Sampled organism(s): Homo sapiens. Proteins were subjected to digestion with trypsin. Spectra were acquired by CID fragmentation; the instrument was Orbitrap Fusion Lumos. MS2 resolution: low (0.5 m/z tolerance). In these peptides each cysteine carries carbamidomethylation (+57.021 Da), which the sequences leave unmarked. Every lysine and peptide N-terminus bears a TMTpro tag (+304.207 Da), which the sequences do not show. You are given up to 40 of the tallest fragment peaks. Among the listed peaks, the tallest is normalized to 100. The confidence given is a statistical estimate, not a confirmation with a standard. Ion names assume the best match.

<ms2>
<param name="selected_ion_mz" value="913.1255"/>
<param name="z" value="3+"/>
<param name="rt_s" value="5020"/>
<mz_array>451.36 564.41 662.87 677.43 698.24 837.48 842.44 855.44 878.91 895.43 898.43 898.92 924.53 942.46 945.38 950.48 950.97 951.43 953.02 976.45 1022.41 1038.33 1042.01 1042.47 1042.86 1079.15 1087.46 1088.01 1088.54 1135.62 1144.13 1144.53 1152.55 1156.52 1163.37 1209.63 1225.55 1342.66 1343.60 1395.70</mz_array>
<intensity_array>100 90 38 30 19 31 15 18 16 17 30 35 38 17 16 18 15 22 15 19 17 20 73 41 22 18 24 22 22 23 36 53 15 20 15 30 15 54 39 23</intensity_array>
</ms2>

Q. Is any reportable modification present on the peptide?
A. No, there is none to report.

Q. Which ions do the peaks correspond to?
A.
451.36	y1 +K
564.41	y2 +L
677.43	y3 +I
837.48	y4 +C
924.53	y5 +S
1152.55	y7 +DL
1209.63	y8 +G
1395.70	y10 +GE
698.24	y10++
1042.01	y17++
855.44	b5
1156.52	b8 +EDG
1342.66	b10 +SV
950.97	b16++
1087.46	b18++ +CI
1144.13	b19++ +L
1225.55	b9-H2O
662.87	b10-H2O++
898.43	b15-H2O++
1343.60	b10 13C

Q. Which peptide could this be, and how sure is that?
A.
- MYGAQEDGSVGEGDLSCILK	99%

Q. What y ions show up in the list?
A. y1, y2, y3, y4, y5, y7, y8, y10 and y17.

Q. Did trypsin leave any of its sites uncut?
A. None.

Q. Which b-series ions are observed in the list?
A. b5, b8, b10, b16, b18 and b19.